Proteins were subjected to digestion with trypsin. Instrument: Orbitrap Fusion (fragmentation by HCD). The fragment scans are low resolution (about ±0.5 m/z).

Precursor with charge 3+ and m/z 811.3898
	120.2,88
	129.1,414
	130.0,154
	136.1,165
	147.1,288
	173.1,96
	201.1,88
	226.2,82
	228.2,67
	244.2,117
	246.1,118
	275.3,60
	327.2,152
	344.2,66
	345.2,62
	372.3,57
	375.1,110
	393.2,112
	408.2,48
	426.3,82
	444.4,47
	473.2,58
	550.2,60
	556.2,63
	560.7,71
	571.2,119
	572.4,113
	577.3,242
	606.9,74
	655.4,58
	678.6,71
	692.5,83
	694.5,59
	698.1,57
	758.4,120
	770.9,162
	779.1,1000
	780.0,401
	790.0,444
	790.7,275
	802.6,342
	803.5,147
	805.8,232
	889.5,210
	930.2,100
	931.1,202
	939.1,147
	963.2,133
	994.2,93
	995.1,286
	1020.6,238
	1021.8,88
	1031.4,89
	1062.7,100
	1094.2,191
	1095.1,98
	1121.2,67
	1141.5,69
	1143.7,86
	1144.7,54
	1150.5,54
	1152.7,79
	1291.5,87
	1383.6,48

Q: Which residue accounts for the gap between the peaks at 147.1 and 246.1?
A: The interval measures 99.0 and matches valine (V), residue mass 99.1.

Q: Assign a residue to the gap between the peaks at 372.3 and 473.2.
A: The difference is 100.9, which corresponds to threonine (T), residue mass 101.0.

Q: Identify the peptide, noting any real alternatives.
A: KGSVTVFDSQGNAHDM(+15.99)SVYFVK
Chance of being right: 99%

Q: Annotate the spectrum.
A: y1-18 at 129.1 | y1 at 147.1 | b19^2 at 1020.6 | parent-18^3 at 805.8 | y7 or b17^2 at 889.5 | y16^2 at 931.1 | b20^2 at 1094.2 | Imm-Y at 136.1 | b18^2 at 939.1 | y9^2 at 571.2 | y2 at 246.1 | y3 at 393.2 | y18^2 or b10-18 at 1031.4 | Imm-F at 120.2 | b13 at 1291.5 | b21^2 or y21-18^2 at 1143.7 | y12^2 at 692.5 | y21^2 at 1152.7 | y10^2 at 606.9 | y9 at 1141.5 | y2-18 at 228.2 | a4 at 344.2 | y4 at 556.2 | y5 at 655.4 | b5 at 473.2 | b4 at 372.3 | y12 at 1383.6

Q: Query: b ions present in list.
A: b4, b5, b13, b18, b19 and b20.